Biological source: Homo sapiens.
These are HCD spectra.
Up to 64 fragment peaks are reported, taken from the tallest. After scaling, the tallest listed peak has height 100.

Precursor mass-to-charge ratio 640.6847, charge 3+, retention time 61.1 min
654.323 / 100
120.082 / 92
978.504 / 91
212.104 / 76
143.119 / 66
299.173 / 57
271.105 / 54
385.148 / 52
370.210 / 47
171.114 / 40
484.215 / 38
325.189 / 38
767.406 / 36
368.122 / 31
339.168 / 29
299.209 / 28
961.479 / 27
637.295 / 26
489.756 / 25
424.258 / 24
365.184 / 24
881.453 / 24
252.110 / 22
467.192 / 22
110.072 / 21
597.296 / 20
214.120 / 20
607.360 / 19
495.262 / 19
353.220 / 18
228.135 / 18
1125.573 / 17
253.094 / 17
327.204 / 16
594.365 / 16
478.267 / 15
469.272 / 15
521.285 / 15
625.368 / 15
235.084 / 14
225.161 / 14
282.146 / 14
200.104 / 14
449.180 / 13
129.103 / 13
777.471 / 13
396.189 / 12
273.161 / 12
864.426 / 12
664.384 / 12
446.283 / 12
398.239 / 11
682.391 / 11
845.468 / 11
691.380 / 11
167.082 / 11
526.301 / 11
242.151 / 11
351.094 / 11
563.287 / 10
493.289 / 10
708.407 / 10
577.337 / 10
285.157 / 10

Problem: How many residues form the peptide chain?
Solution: 19 residues in total.

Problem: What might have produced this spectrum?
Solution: GLQAVGVGIFPNLGLVNHD
ID confidence: 99%

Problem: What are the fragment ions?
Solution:
| m/z | ion |
|---|---|
| 110.072 | immonium H |
| 120.082 | immonium F |
| 143.119 | a2 |
| 171.114 | b2 |
| 200.104 | int(QA) |
| 212.104 | int(PN) |
| 214.120 | int(VN) |
| 228.135 | int(NL) |
| 242.151 | int(LQ) |
| 252.110 | int(NH) |
| 253.094 | y2-H2O |
| 271.105 | y2 |
| 282.146 | b3-NH3 |
| 285.157 | int(NLG) |
| 299.173 | b3 |
| 325.189 | int(PNL) |
| 327.204 | int(LVN) |
| 368.122 | y3-NH3 |
| 370.210 | b4 |
| 385.148 | y3 |
| 398.239 | int(NLGL) |
| 467.192 | y4-NH3 |
| 484.215 | y4 |
| 489.756 | y9++ |
| 526.301 | b6 |
| 563.287 | y10++ |
| 594.365 | int(PNLGLV) |
| 597.296 | y5 |
| 607.360 | b7-H2O |
| 625.368 | b7 |
| 637.295 | y6-NH3 |
| 654.323 | y6 |
| 664.384 | b8-H2O |
| 682.391 | b8 |
| 767.406 | y7 |
| 777.471 | b9-H2O |
| 864.426 | y8-NH3 |
| 881.453 | y8 |
| 961.479 | y9-NH3 |
| 978.504 | y9 |
| 1125.573 | y10 |

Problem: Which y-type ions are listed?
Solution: y2, y3, y4, y5, y6, y7, y8, y9 and y10.

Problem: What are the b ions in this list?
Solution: b2, b3, b4, b6, b7 and b8.

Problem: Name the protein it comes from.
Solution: Histone-lysine N-methyltransferase SMYD1 (SMYD1, Q8NB12), residues 189 to 207.

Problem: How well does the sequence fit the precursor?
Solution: Taking 640.6828 as the calculated m/z, the error equals +3.0 ppm.